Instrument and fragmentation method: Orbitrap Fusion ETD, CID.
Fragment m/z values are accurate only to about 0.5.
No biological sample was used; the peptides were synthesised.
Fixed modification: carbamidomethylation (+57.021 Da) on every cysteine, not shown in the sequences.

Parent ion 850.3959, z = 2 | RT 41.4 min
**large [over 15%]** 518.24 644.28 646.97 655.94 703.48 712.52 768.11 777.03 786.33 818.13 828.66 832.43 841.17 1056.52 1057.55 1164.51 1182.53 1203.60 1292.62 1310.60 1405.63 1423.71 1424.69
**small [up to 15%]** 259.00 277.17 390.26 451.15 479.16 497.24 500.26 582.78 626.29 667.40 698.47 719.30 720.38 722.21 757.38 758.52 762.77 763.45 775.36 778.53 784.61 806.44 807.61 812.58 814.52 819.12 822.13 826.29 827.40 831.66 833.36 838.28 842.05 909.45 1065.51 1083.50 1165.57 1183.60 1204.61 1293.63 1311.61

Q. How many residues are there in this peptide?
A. Its length is 14 residues.

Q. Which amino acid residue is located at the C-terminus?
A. Glutamate, symbol E.

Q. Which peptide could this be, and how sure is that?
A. EFGYFPRDAVQIEE
Assignment confidence: 0.85
Other possibilities: anything else - 0.15

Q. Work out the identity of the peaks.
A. y3+ (390.26); y4+ (518.24); y9+ (1056.52); y10+ (1203.60); y12+ (1423.71); b4+ (497.24); b5+ (644.28); b9+ (1083.50); b10+ (1182.53); b11+ (1310.60); b11++ (655.94); y4-H2O+ (500.26); b4-H2O+ (479.16); b5-H2O+ (626.29); b9-H2O+ (1065.51); b10-H2O+ (1164.51); b11-H2O+ (1292.62); y2-H2O+ or b2-H2O+ (259.00); y12++ or b12++ (712.52); b13++ or y13-H2O++ (777.03); y13++ or y7-NH3+ (786.33); y12-H2O+ or b12-H2O+ (1405.63); p-H2O++ (841.17); y9+ M+1 (1057.55); b10+ M+1 (1183.60); y10+ M+1 (1204.61); b11+ M+1 (1311.61); y12+ M+1 (1424.69)